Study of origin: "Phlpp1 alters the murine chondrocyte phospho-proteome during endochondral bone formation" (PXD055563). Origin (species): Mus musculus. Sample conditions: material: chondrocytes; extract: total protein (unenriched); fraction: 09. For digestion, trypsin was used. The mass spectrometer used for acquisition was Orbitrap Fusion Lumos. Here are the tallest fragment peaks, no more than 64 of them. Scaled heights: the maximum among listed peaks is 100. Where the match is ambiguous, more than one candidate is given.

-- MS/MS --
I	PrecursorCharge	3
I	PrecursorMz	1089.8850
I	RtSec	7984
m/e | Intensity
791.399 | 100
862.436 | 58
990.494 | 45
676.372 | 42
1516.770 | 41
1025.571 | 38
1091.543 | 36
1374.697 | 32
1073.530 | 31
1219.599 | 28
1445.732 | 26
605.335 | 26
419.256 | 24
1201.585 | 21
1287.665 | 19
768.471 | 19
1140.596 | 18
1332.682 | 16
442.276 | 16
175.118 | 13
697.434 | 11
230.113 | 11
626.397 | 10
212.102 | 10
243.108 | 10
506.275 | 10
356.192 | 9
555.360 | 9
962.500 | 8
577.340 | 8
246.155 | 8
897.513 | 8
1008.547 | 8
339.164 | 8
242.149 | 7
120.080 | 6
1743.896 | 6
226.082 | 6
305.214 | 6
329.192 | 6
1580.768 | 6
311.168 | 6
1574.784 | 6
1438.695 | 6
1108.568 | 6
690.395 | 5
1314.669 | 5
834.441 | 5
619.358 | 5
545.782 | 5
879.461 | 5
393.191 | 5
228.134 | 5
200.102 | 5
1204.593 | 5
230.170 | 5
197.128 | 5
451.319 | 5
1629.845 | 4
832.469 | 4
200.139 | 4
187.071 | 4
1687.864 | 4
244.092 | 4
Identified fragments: 175.12 is y1, 246.16 is y2, 393.19 is y3, 506.28 is y4, 619.36 is y5, 690.40 is y6, 832.47 is y8, 1204.59 is y11, 1438.70 is y13, 1580.77 is y15, 419.26 is b1, 605.34 is b2, 676.37 is b3, 791.40 is b4, 862.44 is b5, 990.49 is b6, 1091.54 is b7, 1219.60 is b8, 1332.68 is b9, 1574.78 is b11, 1687.86 is b12, 329.19 is y3-CH4SO, 442.28 is y4-CH4SO, 555.36 is y5-CH4SO, 626.40 is y6-CH4SO, 697.43 is y7-CH4SO, 768.47 is y8-CH4SO, 897.51 is y9-CH4SO, 1025.57 is y10-CH4SO, 1140.60 is y11-CH4SO, 1287.67 is y12-CH4SO, 1374.70 is y13-CH4SO, 1445.73 is y14-CH4SO, 1516.77 is y15-CH4SO, 1629.85 is y16-CH4SO, 1743.90 is y17-CH4SO, 1073.53 is b7-H2O, 1201.59 is b8-H2O, 1314.67 is b9-H2O, 577.34 is a2, 834.44 is a5, 962.50 is a6, 187.07 is internal AD, 200.10 is internal AQ, 200.14 is internal NI-CO, 212.10 is internal QT-H2O, 228.13 is internal NI, 230.11 is internal QT, 242.15 is internal QI, 243.11 is internal QN, 244.09 is internal DQ, 356.19 is internal IQN, 120.08 is F immonium, 305.21 is intact tag
Peptide: [+304.2071]-NWADAQTQIQNIAASFDQEAAAILM[+15.9949]AR, 99%
Molecular formula: C135[13C]7H224N38[15N]2O46S
Precursor mass error: +0.5 ppm
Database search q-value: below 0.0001
From protein: Protein transport protein Sec23A (Sec23a, Q01405)
Observed mass: 3266.633 Da
Order taken from the database: Q10-N11, S15-F16, D17-E19